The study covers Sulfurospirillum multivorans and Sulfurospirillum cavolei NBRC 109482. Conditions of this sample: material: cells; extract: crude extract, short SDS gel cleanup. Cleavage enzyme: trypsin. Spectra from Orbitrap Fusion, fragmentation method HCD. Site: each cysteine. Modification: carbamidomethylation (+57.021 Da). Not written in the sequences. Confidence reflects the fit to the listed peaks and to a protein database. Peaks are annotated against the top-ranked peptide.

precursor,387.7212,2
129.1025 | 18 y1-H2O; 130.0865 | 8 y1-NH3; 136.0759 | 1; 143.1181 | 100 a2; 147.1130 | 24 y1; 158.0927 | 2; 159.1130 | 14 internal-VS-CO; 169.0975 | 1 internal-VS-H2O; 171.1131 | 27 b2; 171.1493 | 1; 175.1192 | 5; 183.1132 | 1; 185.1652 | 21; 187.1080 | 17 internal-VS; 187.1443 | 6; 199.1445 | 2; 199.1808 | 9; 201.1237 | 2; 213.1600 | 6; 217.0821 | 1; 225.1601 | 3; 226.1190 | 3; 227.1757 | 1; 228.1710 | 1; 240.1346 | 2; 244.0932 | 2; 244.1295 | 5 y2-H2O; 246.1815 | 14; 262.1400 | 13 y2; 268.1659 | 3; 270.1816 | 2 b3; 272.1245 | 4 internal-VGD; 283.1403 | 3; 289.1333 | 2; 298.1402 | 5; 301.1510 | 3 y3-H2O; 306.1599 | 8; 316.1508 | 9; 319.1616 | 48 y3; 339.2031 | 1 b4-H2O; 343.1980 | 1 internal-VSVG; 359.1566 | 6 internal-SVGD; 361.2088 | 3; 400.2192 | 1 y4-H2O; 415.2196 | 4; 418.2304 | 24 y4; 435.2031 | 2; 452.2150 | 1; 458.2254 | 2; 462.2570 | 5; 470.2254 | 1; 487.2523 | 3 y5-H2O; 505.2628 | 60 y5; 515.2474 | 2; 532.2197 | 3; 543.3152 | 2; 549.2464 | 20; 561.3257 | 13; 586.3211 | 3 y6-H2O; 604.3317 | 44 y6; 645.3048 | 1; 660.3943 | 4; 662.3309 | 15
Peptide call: GLVSVGDK [very high]
Chemical formula: C33H59N9O12
Calculated mass: 773.4283 Da
Matched intensity: 69%
Backbone bonds with an ion: 6 of 7
Measured neutral mass: 773.428 Da
Residues the ladder does not order: G1-L2
Further peaks fit a co-eluting peptide: IVVTDVK/2 at m/z 387.24, with b2 213.1600, y2 246.1815, y3 361.2088, y4 462.2570, y5 561.3257, y6 660.3943